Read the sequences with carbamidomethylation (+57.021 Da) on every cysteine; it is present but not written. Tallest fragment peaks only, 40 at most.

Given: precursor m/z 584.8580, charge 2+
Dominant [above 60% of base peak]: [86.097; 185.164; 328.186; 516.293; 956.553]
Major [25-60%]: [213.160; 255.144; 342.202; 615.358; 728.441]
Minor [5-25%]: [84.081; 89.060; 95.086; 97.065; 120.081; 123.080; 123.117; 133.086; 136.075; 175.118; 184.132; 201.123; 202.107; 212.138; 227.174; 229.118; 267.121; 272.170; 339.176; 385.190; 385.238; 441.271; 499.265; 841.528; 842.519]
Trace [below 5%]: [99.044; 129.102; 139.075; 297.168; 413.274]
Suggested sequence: VLDLLVPFPR
Chance of being right: 99%
Backbone bonds with an ion: 7 of 9
Protein: ATP synthase subunit beta (atpD, A0A521G3N4)
Observed mass: 1167.701 Da
Annotated peaks: 86.097 is imm(L/I), 120.081 is imm(F), 175.118 is y1, 185.164 is a2, 201.123 is int(LD-CO), 213.160 is b2, 227.174 is int(LL), 229.118 is int(LD), 255.144 is y2-NH3, 272.170 is y2, 328.186 is b3, 342.202 is int(LDL), 413.274 is a4, 441.271 is b4, 499.265 is y4-NH3, 516.293 is y4, 615.358 is y5, 728.441 is y6, 841.528 is y7, 956.553 is y8

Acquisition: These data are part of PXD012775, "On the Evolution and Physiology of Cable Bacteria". The biological source of the sample is Candidatus Electronema. Metaproteomics of freshwater sediment enriched in the cable bacterium Candidatus Electronema sp. GS, used to support genome-based models of sulfide oxidation, carbon fixation and long-distance electron transport. Lysate aliquots were solubilized in water or 20–100% formic acid to depolymerize resistant proteins before label-free proteomics. Sample conditions: material: freshwater sediment enrichment lysate. Protease for the digest: trypsin. Mass spectrometer used: Q Exactive. Charge deconvolution was applied to those fragments whose charge was readable.